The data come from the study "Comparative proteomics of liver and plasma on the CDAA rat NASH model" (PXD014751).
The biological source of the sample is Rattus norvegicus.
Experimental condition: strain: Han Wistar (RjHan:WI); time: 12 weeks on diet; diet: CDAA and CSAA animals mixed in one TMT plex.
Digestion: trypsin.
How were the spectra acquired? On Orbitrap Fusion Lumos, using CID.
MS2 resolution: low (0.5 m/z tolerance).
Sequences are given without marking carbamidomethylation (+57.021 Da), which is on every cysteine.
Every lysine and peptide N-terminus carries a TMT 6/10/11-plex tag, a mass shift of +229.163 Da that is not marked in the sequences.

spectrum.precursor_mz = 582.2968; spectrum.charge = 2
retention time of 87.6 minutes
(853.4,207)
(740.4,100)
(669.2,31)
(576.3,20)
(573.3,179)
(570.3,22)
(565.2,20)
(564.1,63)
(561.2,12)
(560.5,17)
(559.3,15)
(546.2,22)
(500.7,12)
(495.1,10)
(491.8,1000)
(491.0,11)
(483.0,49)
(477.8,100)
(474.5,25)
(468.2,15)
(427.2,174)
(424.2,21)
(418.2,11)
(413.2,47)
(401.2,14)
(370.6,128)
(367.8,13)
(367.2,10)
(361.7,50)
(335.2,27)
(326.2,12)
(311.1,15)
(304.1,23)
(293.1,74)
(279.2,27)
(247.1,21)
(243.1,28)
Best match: THNSALEY (98%)
Mods: only the fixed ones; Explained intensity: 74%; Bond coverage: 4 of 7; Source protein: Dihydropyrimidinase-related protein 2 (Dpysl2, P47942); Location: 424-431; Taxon: Rattus norvegicus; Precursor neutral mass: 1162.579 Da
Ions assigned:
293.1: y2-H2O+
335.2: b4++
370.6: b5++
424.2: y3+
427.2: b6++
491.8: b7++
573.3: precursor-H2O++
669.2: b4+
740.4: b5+
853.4: b6+